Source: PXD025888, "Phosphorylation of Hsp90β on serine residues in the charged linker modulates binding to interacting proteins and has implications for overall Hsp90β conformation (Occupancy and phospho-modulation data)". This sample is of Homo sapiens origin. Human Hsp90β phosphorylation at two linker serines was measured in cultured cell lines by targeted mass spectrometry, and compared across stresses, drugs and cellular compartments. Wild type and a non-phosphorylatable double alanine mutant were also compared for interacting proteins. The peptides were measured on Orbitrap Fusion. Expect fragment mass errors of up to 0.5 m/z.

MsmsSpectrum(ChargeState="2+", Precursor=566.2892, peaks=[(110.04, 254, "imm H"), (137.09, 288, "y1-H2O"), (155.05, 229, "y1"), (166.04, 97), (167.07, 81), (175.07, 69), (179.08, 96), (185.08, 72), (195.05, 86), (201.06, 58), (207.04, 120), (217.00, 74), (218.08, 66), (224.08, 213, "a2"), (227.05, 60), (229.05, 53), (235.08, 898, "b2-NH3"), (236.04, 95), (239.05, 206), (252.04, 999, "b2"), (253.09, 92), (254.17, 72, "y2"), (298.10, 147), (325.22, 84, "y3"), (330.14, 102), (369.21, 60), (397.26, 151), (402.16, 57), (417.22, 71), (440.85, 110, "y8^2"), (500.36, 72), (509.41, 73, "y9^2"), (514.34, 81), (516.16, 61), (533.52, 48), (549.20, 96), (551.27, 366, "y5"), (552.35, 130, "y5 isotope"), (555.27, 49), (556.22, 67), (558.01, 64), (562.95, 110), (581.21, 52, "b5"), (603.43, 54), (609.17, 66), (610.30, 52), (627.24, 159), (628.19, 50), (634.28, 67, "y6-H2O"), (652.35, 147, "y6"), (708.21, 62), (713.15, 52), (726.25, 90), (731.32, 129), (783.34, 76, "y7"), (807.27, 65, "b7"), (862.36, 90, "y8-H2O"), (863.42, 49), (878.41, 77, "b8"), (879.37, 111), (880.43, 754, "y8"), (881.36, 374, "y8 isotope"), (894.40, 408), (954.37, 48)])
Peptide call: NHPMTPEAVK[Label:13C(6)15N(2)]
Conf.: almost certain
Chemical formula: C42[13C]6H78N12[15N]2O15S; Theoretical neutral mass: 1130.5634 Da; Intensity explained: 58%; Protein: Peroxisomal multifunctional enzyme type 2 (HSD17B4, P51659); Protein positions: 261-270; Taxon: Homo sapiens; Observed mass: 1130.564 Da